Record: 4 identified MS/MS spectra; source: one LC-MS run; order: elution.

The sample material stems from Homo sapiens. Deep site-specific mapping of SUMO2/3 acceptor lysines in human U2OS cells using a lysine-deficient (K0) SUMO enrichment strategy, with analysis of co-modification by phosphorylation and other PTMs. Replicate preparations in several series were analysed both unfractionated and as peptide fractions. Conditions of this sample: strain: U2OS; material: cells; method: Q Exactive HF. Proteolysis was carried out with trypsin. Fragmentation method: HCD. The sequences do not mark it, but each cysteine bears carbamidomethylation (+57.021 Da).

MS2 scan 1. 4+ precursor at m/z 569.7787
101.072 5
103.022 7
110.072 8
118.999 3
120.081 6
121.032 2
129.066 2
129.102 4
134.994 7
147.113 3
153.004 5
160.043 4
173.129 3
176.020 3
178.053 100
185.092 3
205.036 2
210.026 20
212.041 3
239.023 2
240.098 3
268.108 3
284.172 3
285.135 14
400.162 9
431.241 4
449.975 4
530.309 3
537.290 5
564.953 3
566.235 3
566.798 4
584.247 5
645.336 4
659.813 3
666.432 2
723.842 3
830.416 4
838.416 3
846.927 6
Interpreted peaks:
147.113: y1 +K
284.172: y2 +H
431.241: y3 +F
530.309: y4 +V
645.336: y5 +D
830.416: y7 +AN
846.927: y15++
564.953: y15+++
285.135: b2 +FH
400.162: b3 +D
584.247: b5 +PS
659.813: b12++
723.842: b13++ +Q
129.102: y1-H2O
838.416: y15-NH3++
566.235: b5-H2O
101.072: immonium Q
110.072: immonium H
120.081: immonium F
ID: FHDPSPAQSHTLQANDVFHK (confident)
Share of listed intensity explained: 33%; Cleavages seen: 10 of 19; From protein: Neuroepithelial cell-transforming gene 1 protein (NET1, Q7Z628); Taxon: Homo sapiens; Stretches of unproven order: F1-H2, P4-S5, P6-L12, A14-N15

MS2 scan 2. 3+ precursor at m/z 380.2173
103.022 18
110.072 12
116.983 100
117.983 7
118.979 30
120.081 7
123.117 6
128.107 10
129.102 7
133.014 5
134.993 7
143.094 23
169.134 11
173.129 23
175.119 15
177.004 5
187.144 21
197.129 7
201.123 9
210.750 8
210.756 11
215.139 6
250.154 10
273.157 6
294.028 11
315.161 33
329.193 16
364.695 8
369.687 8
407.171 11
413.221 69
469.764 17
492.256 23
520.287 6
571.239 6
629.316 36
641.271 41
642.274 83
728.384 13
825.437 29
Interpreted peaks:
175.119: y1 +R
329.193: y3 +PG
492.256: y4 +Y
629.316: y5 +H
315.161: y5++
728.384: y6 +V
364.695: y6++
825.437: y7 +P
413.221: y7++
469.764: y8++ +L
520.287: y9++ +T
201.123: b2 +VT
173.129: a2
169.134: int(PV-CO)
187.144: int(TL-CO)
197.129: int(PV)
215.139: int(TL)
110.072: immonium H
ID: VTLPVHYPGR (confident)
Share of listed intensity explained: 46%; Cleavages seen: 8 of 9; From protein: E3 ubiquitin-protein ligase ZNRF3 (ZNRF3, Q9ULT6); Taxon: Homo sapiens; Stretches of unproven order: P8-G9

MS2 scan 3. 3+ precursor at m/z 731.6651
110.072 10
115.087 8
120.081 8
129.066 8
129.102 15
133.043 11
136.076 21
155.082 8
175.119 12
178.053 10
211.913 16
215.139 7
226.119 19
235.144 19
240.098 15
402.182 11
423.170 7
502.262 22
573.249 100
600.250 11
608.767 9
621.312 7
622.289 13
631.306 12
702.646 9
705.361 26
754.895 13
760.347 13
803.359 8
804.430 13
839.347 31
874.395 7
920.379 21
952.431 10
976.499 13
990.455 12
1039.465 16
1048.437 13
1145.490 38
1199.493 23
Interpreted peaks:
175.119: y1 +R
502.262: y4 +PTE
631.306: y5 +E
760.347: y6 +E
920.379: y7 +C
1048.437: y9 +GA
1145.490: y10 +P
573.249: y10++
608.767: y11++ +A
1199.493: y11-NH3
600.250: y11-NH3++
129.102: a2
129.066: int(GA)
155.082: int(PG)
226.119: int(APG)
133.043: immonium C(cam)
136.076: immonium Y
ID: GVPAVSESYSAPGACEEPTER (probable)
Share of listed intensity explained: 55%; Cleavages seen: 8 of 20; From protein: F-box only protein 34 (FBXO34, Q9NWN3); Taxon: Homo sapiens; Stretches of unproven order: G1-S10, G13-A14, P18-E20

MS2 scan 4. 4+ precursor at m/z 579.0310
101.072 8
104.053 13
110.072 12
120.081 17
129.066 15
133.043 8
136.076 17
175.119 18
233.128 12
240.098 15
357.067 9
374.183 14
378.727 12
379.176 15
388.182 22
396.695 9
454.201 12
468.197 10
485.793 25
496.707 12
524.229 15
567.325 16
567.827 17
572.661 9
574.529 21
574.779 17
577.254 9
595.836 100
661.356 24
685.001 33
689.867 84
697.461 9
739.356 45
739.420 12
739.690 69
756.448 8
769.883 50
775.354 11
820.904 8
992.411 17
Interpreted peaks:
175.119: y1 +R
756.448: y6
378.727: y6++
485.793: y8++ +TL
567.325: y9++ +Y
595.836: y10++ +G
661.356: y11++ +M
689.867: y12++ +G
769.883: y13++ +C
685.001: y17+++
739.356: y18+++ +Y
577.254: b4
775.354: b6 +PT
388.182: b6++
468.197: b7++ +C
992.411: b8 +G
496.707: b8++
739.420: y6-NH3
379.176: b6-H2O++
233.128: a2
574.529: prec-H2O++++
574.779: prec-NH3++++
101.072: immonium Q
104.053: immonium M
133.043: immonium C(cam)
136.076: immonium Y
567.827: y9++ isotope
739.690: y18+++ isotope
ID: PYRCPTCGMGYTLPQSLRR (confident)
Share of listed intensity explained: 83%; Cleavages seen: 11 of 18; From protein: Zinc finger protein 408 (ZNF408, Q9H9D4); Taxon: Homo sapiens; Stretches of unproven order: R3-C4, P5-T6, T12-L13, P14-R18